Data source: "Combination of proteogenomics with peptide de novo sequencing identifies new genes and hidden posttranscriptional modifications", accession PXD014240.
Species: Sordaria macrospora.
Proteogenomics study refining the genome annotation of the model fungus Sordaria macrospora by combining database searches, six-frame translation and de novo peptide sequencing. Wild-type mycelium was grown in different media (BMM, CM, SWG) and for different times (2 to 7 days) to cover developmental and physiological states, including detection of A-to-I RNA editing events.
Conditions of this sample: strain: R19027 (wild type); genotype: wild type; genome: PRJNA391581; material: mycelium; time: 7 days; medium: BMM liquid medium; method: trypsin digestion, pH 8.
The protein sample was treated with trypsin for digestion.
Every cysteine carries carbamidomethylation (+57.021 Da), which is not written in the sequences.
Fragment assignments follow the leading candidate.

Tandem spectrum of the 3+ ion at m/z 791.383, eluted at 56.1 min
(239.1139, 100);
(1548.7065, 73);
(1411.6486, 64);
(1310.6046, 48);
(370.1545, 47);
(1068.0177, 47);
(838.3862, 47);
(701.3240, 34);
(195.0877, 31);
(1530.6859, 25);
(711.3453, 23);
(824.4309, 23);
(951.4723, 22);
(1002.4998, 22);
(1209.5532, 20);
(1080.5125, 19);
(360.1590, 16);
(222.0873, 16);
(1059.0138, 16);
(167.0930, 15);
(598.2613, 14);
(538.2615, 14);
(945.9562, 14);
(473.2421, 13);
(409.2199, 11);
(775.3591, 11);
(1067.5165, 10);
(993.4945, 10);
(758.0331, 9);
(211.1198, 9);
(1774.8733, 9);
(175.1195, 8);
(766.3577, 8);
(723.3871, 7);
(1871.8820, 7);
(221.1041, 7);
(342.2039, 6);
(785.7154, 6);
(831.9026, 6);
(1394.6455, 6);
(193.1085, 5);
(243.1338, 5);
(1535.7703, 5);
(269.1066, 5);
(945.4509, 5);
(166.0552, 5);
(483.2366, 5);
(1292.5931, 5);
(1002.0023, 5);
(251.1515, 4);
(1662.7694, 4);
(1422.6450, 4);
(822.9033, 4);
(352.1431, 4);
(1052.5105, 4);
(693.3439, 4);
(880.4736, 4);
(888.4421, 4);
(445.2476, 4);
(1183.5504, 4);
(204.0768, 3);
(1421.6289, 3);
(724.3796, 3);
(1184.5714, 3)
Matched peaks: y1 +R = 175.1195; y3 +AY = 409.2199; y4 +E = 538.2615; y5 +Y = 701.3240; y6 +H = 838.3862; y7 +L = 951.4723; y8 +E = 1080.5125; y9 +E = 1209.5532; y10 +T = 1310.6046; y11 +T = 1411.6486; y12 +H = 1548.7065; y14 +LI = 1774.8733; y15²⁺ +D = 945.4509; y16²⁺ +L = 1002.0023; y17²⁺ +M = 1067.5165; b2 +TH = 239.1139; b3 +M = 370.1545; b4 +L = 483.2366; b5 +D = 598.2613; b6 +L = 711.3453; b7 +I = 824.4309; y10-H2O = 1292.5931; y12-H2O = 1530.6859; y15-H2O = 1871.8820; y16-NH3²⁺ = 993.4945; y17-NH3²⁺ = 1059.0138; b2-H2O = 221.1041; b3-H2O = 352.1431; b6-H2O = 693.3439; a2 = 211.1198; parent-NH3³⁺ = 785.7154; internal-EL = 243.1338; internal-IH = 251.1515; internal-HM = 269.1066; internal-LDL = 342.2039; internal-MLD = 360.1590; internal-MLDL = 473.2421
Candidate peptides: {"THMLDLIHTTEELHYEAYR": 0.99}
Matched intensity: 75%; Cleavages seen: 16 of 18; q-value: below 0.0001; Protein match: Septin-type G domain-containing protein (SMACR_02641, A0A8S9A615); Organism: Sordaria macrospora